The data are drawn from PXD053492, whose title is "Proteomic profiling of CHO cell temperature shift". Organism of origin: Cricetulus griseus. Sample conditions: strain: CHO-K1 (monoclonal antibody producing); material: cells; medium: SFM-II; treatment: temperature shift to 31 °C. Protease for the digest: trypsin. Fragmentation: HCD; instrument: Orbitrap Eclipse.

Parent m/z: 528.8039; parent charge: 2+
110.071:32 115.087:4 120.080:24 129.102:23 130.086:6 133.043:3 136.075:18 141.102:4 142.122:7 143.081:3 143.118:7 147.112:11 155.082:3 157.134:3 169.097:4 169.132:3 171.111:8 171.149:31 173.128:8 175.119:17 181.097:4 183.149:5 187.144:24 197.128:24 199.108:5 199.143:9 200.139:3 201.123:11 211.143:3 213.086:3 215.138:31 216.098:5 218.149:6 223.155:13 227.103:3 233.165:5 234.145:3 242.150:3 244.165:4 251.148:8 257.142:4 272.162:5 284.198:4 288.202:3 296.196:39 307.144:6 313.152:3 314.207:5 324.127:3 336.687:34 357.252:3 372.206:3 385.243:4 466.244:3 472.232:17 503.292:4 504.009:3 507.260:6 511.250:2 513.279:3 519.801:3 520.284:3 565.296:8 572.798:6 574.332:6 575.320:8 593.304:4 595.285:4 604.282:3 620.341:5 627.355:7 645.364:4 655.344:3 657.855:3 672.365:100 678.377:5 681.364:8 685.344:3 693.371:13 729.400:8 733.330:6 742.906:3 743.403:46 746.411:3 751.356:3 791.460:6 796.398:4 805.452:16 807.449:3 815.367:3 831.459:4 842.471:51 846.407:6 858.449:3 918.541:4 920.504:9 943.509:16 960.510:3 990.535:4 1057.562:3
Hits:
* ITVAPGTLER	99%
Chemical formula: C46H81N13O15
Calculated monoisotopic mass: 1055.5975 Da
Share of listed intensity explained: 49%
Bonds covered: 6 of 9
Measured neutral mass: 1055.593 Da
Explained peaks: {"672.37": "y6", "842.47": "y8", "743.40": "y7", "296.20": "b3-H2O", "336.69": "y6^2", "215.14": "b2", "187.14": "a2", "197.13": "b2-H2O", "175.12": "y1", "943.51": "y9", "201.12": "int TV", "173.13": "int TV-CO", "171.11": "int VA", "575.32": "y5", "143.12": "int VA-CO", "314.21": "b3", "272.16": "int TVA", "385.24": "b4", "141.10": "int AP-CO", "169.10": "int AP", "155.08": "int PG", "372.21": "y7^2", "655.34": "y6-NH3", "519.80": "precursor-H2O^2"}